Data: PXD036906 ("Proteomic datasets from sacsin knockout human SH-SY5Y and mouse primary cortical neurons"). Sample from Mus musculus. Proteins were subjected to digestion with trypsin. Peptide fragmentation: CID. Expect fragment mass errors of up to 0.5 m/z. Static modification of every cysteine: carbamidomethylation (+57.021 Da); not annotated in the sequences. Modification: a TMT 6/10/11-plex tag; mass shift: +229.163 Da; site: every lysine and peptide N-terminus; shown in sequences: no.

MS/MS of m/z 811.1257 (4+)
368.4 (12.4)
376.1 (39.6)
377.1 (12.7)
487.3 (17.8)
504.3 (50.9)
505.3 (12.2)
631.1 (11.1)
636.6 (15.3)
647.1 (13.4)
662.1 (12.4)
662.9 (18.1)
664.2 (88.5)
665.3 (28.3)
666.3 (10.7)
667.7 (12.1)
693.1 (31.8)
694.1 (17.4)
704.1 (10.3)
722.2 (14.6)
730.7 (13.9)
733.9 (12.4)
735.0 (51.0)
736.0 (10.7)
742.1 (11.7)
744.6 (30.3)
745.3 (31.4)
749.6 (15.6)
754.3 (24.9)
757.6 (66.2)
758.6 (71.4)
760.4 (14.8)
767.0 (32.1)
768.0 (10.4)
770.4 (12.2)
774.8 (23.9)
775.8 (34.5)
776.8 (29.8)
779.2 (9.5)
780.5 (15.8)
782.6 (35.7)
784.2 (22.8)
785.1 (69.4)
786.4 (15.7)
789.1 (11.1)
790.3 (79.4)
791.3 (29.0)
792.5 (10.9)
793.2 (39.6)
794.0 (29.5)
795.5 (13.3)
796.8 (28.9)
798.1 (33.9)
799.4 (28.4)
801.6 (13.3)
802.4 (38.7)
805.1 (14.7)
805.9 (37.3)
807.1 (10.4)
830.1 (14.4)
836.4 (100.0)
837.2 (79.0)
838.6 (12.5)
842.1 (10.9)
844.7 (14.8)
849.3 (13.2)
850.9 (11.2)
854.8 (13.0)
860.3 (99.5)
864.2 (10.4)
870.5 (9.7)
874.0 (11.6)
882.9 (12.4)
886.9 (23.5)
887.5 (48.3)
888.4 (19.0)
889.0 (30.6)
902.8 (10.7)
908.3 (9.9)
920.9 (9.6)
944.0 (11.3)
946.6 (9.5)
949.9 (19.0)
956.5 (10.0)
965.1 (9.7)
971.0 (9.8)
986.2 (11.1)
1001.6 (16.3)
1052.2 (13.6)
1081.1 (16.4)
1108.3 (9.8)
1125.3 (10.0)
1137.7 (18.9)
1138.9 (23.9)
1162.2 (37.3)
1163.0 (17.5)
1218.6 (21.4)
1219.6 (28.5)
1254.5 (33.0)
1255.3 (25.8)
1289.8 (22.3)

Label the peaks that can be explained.
376.1 -> y1 +K | 504.3 -> y2 +Q | 664.2 -> y3 +C | 864.2 -> y12++ | 636.6 -> b8++ | 693.1 -> b9++ +I | 757.6 -> b10++ +E | 887.5 -> b12++ +VC | 1162.2 -> b16++ | 1218.6 -> b17++ +L | 1125.3 -> b7-H2O | 735.0 -> y4 or y10++ | 1254.5 -> b18++ or b8-H2O | 377.1 -> y1 13C | 505.3 -> y2 13C | 665.3 -> y3 13C

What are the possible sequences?
ICEHEMNEIEVCPECYLAACQK
P(correct): 99%

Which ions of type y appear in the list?
y1, y2, y3 and y12.

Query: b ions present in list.
b8, b9, b10, b12, b16 and b17.

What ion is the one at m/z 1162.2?
It is b16++ at m/z 1162.2: the first 16 residues (ICEHEMNEIEVCPECY), charge 2+.